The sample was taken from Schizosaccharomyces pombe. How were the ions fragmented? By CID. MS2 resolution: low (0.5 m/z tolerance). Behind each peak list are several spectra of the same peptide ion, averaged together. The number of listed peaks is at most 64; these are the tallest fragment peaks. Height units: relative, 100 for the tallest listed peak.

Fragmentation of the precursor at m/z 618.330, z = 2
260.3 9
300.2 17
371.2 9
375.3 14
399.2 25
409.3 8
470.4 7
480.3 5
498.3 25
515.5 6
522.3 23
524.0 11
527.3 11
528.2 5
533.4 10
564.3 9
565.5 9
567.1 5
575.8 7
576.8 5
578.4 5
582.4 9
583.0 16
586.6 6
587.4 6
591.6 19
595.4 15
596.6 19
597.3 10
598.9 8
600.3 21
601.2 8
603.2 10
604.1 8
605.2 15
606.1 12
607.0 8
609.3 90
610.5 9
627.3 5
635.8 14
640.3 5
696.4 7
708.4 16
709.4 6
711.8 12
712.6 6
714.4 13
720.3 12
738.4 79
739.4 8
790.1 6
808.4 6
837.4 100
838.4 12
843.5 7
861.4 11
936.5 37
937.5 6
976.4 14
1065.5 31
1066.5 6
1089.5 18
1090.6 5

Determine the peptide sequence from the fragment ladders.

The precursor at m/z 618.330, charge 2+, has a neutral mass of 1234.645 Da.

y series, read from the C-terminus, starting from water plus a proton (19.018):
y2 260.3: +241.3 = maybe K/Q + L/I; order not shown
y3 375.3: +115.0 = D
y4 522.3: +147.0 = F
y6 738.4: +216.1 = maybe C + L/I, or D + T, or E + S; order not shown
y7 837.4: +99.0 = V
y8 936.5: +99.1 = V
y9 1065.5: +129.0 = E
Step from the last y ion to MH+: 170.2 = maybe A + V, or G + L/I; order not shown

b series (read from the N-terminus; start 1.007, a proton):
b(n) 300.2: +299.2 = maybe L/I + W; order not shown
b(n) 399.2: +99.0 = V
b(n) 498.3: +99.1 = V
b(n) 627.3: +129.0 = E
b(n) 714.4: +87.1 = S
b(n) 861.4: +147.0 = F
b(n) 976.4: +115.0 = D
b(n) 1089.5: +113.1 = L/I
What remains between the final b ion and the whole peptide (MH+, less water)? 128.1 = K/Q

These singly charged ions give only part of the sequence: [170.2 Da]EVVESFDL(K/Q). L stands for leucine or isoleucine, which have the same mass.

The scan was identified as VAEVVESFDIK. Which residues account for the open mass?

VA weighs 170.106, for the gap of 170.2.
Peptide mass: 1234.645 Da (calculated).

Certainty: confident
Interpreted peaks:
ion	m/z
y2	260.3
b3	300.2
a4	371.2
y3	375.3
b4	399.2
b5-H2O	480.3
b5	498.3
y4	522.3
y9 2+	533.4
b6	627.3
b7-H2O	696.4
b7	714.4
y6	738.4
y6 iso1	739.4
y7	837.4
y7 iso1	838.4
b8-H2O	843.5
b8	861.4
y8	936.5
y8 iso1	937.5
b9	976.4
y9	1065.5
y9 iso1	1066.5
b10	1089.5
b10 iso1	1090.6